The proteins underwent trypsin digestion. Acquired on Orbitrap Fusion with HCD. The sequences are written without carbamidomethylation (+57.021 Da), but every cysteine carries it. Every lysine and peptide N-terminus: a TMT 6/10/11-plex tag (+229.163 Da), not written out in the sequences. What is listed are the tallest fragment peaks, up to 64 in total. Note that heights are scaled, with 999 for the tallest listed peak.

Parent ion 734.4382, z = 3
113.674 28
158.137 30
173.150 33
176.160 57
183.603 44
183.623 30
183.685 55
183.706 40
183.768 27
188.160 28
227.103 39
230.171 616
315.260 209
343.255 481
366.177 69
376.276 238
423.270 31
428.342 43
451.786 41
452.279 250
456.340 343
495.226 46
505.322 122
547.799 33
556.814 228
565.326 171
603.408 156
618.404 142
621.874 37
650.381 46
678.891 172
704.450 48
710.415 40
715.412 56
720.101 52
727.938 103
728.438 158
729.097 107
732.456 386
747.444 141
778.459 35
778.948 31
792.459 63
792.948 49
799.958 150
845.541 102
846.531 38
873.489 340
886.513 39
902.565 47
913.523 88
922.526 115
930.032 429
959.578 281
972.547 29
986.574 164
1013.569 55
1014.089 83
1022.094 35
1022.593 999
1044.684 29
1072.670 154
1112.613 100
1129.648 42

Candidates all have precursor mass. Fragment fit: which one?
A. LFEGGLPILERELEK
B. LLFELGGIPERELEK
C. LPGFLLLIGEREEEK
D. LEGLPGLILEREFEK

B. In terms of matched b and y ions, the counts are 10 for A, 24 for B, 5 for C and 5 for D.

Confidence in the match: 99%
Matched peaks:
227.103: internal-PE
230.171: tag ion
315.260: a1
343.255: b1
376.276: y1
428.342: a2
452.279: y5²⁺
456.340: b2
505.322: y2
556.814: y7-NH3²⁺
565.326: y7²⁺
603.408: b3
618.404: y3
621.874: y8²⁺
650.381: y9²⁺
678.891: y10²⁺
727.938: b11²⁺
728.438: prec-H2O³⁺
732.456: b4
747.444: y4
792.459: b12²⁺
799.958: y12²⁺
845.541: b5
873.489: y13²⁺
886.513: y5-NH3
902.565: b6
913.523: b14²⁺
930.032: y14²⁺
959.578: b7
1072.670: b8
1112.613: y7-NH3
1129.648: y7